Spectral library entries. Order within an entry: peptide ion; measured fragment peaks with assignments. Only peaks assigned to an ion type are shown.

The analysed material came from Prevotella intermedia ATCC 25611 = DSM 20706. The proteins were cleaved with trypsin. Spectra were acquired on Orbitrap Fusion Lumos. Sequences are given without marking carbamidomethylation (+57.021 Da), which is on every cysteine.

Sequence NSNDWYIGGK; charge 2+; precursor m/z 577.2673
86.096	6	Imm-L/I
87.055	18	a1
88.039	20	Imm-D
115.050	6	int(GG)
129.102	17	y1-18
130.086	7	y1-17
136.076	6	Imm-Y
147.113	15	y1
159.092	13	Imm-W
174.087	36	a2
184.072	5	b2-18
185.056	6	b2-17
186.124	4	y2-18
202.083	35	b2
204.135	16	y2
230.077	4	int(ND)
243.145	4	y3-18
261.156	100	y3
299.099	7	b3-17
302.114	7	int(DW)
317.110	6	int(SND)
350.150	5	int(WY)
374.240	58	y4
414.126	6	b4-17
416.157	13	int(NDW)
431.153	5	b4
465.177	6	int(DWY)
537.304	43	y5
579.220	9	int(NDWY)
723.383	24	y6
838.409	21	y7
935.428	5	y8-17
952.451	20	y8
953.454	22	y8 M+1
1039.481	7	y9
1040.485	8	y9 M+1
Estimated probability: 0.99

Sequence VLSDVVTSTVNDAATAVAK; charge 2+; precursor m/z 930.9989
147.113	13	y1
173.092	8	int(AT)
185.165	51	a2
199.144	15	int(VV)
203.066	15	int(SD)
213.160	39	b2
218.150	23	y2
300.192	9	b3
301.114	10	int(NDA)
302.135	57	int(SDV)
316.150	23	int(LSD)
387.224	14	a4
388.255	11	y4
401.203	47	int(SDVV)
415.219	72	b4
486.293	32	a5
489.303	29	y5
496.276	24	b5-18
514.287	48	b5
560.339	18	y6
613.356	12	b6
631.376	11	y7
860.448	35	y9
959.515	28	y10
1060.557	30	y11
1147.594	55	y12
1248.642	100	y13
1347.714	72	y14
1648.841	13	y17
Estimated probability: 0.99

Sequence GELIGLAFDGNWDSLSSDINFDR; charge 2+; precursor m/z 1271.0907
175.119	42	y1
187.072	36	b2
242.149	16	int(GLA)
300.155	68	b3
470.261	24	b5
551.258	41	y4
664.342	75	y5
779.367	31	y6
866.396	27	y7
953.432	96	y8
1066.519	32	y9
1153.546	100	y10
1268.572	50	y11
1454.656	34	y12
1625.718	85	y14
1740.746	60	y15
1887.813	55	y16
1958.837	39	y17
Estimated probability: 0.90

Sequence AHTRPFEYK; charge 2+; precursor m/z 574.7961
84.080	6	Imm-K-17
110.071	5	Imm-H
129.102	27	y1-18
130.086	19	y1-17
136.075	23	Imm-Y
147.113	38	y1
181.108	14	a2
209.103	52	b2
292.165	7	y2-18
310.152	5	b3
310.176	60	y2
374.171	3	int(PFE)
411.206	7	b7-18^2
420.211	18	b7^2
421.209	5	y3-18
439.218	3	y3
449.224	3	b4-17
466.252	13	b4
492.738	5	b8-18^2
501.743	13	b8^2
530.272	9	y8-18^2
539.277	25	y8^2
565.790	35	p-18^2
682.377	5	a6
683.339	11	y5
710.372	8	b6
811.420	22	a7
821.407	7	b7-18
839.416	100	b7
922.476	9	y7-18
923.469	9	y7-17
940.487	56	y7
974.482	17	a8
984.467	3	b8-18
985.457	2	b8-17
1002.477	27	b8
Estimated probability: 0.99